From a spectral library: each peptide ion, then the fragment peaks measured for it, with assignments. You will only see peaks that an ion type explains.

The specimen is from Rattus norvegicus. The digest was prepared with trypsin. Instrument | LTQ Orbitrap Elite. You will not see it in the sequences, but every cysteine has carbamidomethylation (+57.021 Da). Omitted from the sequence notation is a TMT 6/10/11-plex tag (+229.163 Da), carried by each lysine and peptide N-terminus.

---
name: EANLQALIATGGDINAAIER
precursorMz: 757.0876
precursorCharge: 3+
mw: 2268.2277
productMz: [101.072,102.055,145.097,155.082,157.134,159.076,173.092,175.119,185.128,186.087,199.180,200.103,201.123,227.175,229.119,230.170,242.150,243.134,257.124,287.135,304.162,313.187,331.125,359.213,370.208,400.219,417.245,430.250,488.283,544.293,559.320,629.382,656.335,657.377,673.363,785.436,828.479,839.445,856.473,901.473,941.563,952.536,958.495,969.557,1015.517,1082.638,1116.565,1169.591,1187.602,1282.675,1300.686]
h: [131,49,35,39,78,31,58,254,98,33,35,35,40,44,32,181,51,33,40,50,59,27,73,40,33,34,69,70,76,786,79,61,30,439,195,453,71,42,1000,82,37,29,181,448,486,63,371,118,446,45,137]
label: ["immonium Q","immonium E","internal AT-CO","internal AT-H2O","internal AL-CO","internal TG","internal AT","y1+","internal AL","internal AN","internal LI-CO","internal QA","internal DI-CO","internal LI","internal DI","cleaved tag","internal LQ","internal IE","internal NAA","y2-NH3+","y2+","internal LQA","internal TGGD","b1+","internal INAA","y3-NH3+","y3+","b2+","y4+","b3+","y5+","a4+","y6-NH3+","b4+","y6+","b5+","a6+","b6-NH3+","b6+","y8+","a7+","b7-NH3+","y9+","b7+","y10+","b8+","y11+","y12-H2O+","y12+","y13-H2O+","y13+"]
Assignment confidence: very high, 99%

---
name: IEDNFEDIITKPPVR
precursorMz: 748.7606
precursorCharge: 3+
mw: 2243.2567
productMz: [102.055,120.081,158.093,169.133,175.119,197.128,230.170,245.076,277.119,315.260,343.254,354.214,359.122,371.241,451.266,459.314,463.804,468.293,472.296,520.348,576.886,587.323,634.404,701.368,742.767,825.549,829.488,848.435,888.992,926.599,951.528,977.493,1035.593,1039.684,1074.507,1092.505,1152.787]
h: [143,438,44,64,560,71,1000,65,43,167,253,81,48,49,252,96,94,637,129,93,423,370,62,349,61,142,104,185,175,386,93,78,109,310,53,617,82]
label: ["immonium E","immonium F","y1-NH3+","internal PV-CO","y1+","internal PV","cleaved tag","internal ED","internal FE","a1+","b1+","y3-NH3+","internal EDN","y3+","y4-NH3+","internal TK","y6++","y4+","b2+","y7++","y8++","b3+","y9++","b4+","p-H2O+++","y5+","y12++","b5+","b11++","y6+","y14++","b6+","b14++","y7+","b7-H2O+","b7+","y8+"]
Assignment confidence: very high, 99%

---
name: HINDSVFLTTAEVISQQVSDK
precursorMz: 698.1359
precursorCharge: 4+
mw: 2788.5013
productMz: [101.071,102.055,110.071,120.081,173.092,183.113,198.088,201.087,201.124,215.139,216.098,229.118,230.170,233.165,257.124,261.160,284.125,297.683,300.156,302.135,344.157,355.196,367.230,376.276,389.707,398.711,401.205,403.184,439.241,448.246,480.316,491.303,521.780,578.336,619.842,628.849,670.366,677.404,705.891,709.386,778.408,796.416,805.466,867.495,895.485,933.530,1020.558,1042.553,1155.636,1339.729]
h: [149,141,37,553,83,45,28,125,87,76,162,52,359,52,50,41,27,58,66,114,90,208,85,561,348,356,45,85,247,229,68,208,356,1000,120,80,154,377,79,146,112,182,127,96,411,67,116,232,117,35]
label: ["immonium Q","immonium E","immonium H","immonium F","internal TA","internal IS-H2O","internal SQ-H2O","internal AE","internal IS","internal LT","internal SQ","internal EV","cleaved tag","internal FL-CO","internal QQ","internal FL","internal DSV-H2O","b3++","internal AEV","internal DSV","internal SQQ","b4++","b1+","y1+","b5-H2O++","b5++","internal TAEV","internal TTAE","b6-H2O++","b6++","b2+","y2+","b7++","y3+","b9-H2O++","b9++","b10-H2O++","y4+","b11-H2O++","b4+","b5-H2O+","b5+","y5+","a6+","b6+","y6+","y7+","b7+","b8+","b10-H2O+"]
Assignment confidence: very high, 99%

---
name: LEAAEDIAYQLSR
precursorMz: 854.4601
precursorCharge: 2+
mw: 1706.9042
productMz: [136.076,175.119,230.170,292.129,315.259,343.254,444.304,472.297,543.336,614.373,666.362,850.478,858.443,971.539,1042.562,1205.635]
h: [250,271,1000,100,398,427,184,493,222,144,104,590,554,172,361,151]
label: ["immonium Y","y1+","cleaved tag","internal YQ","a1+","b1+","a2+","b2+","b3+","b4+","y5+","y7+","b6+","b7+","b8+","b9+"]
Assignment confidence: very high, 99%

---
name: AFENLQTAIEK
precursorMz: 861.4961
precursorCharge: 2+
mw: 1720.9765
productMz: [230.170,273.212,301.207,376.276,420.281,448.277,505.318,577.318,618.408,689.439,691.361,790.490,804.446,852.497,852.997,932.501,1274.735]
h: [1000,139,368,588,92,281,212,230,154,247,222,190,229,78,114,191,59]
label: ["cleaved tag","a1+","b1+","y1+","a2+","b2+","y2+","b3+","y3+","y4+","b4+","y5+","b5+","p-H2O++","p-H2O++ isotope","b6+","y9+"]
Assignment confidence: very high, 99%

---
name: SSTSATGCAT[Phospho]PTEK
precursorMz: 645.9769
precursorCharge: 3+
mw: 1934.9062
productMz: [102.055,133.043,230.170,317.203,352.214,376.276,393.733,429.253,505.320,588.358,592.321,606.368,663.352,664.293,685.415,703.420,764.398,786.463,821.417,857.503]
h: [191,245,1000,95,108,482,161,90,307,97,129,363,331,76,97,271,197,166,261,122]
label: ["immonium E","immonium C(cam)","cleaved tag","b1+","y4++","y1+","y5-H3PO4++","y6-H3PO4++","y2+","y3-H2O+","b4+","y3+","b5+","y10-NH3++","y4-H2O+","y4+","b6+","y5-H3PO4+","b7+","y6-H3PO4+"]
Assignment confidence: very high, 99%